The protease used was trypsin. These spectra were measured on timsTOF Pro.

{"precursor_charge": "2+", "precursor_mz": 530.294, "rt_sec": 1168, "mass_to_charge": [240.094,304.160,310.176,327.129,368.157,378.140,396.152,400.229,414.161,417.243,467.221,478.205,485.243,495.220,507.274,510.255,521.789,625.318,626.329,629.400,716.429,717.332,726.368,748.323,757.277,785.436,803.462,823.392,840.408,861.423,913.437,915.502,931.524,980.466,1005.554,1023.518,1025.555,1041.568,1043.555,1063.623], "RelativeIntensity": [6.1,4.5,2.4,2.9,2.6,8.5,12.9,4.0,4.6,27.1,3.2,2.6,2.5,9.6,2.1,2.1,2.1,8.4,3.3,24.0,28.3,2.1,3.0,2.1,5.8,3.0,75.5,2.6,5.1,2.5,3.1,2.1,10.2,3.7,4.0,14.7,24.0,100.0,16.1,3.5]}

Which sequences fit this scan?
QQSSVIIER
Posterior probability: 0.99

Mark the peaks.
304.160 y2 | 417.243 y3 | 629.400 y5 | 716.429 y6 | 803.462 y7 | 931.524 y8 | 785.436 y7-H2O | 240.094 b2-NH3 | 327.129 b3-NH3 | 414.161 b4-NH3 | 625.318 b6-H2O | 521.789 p-NH3^2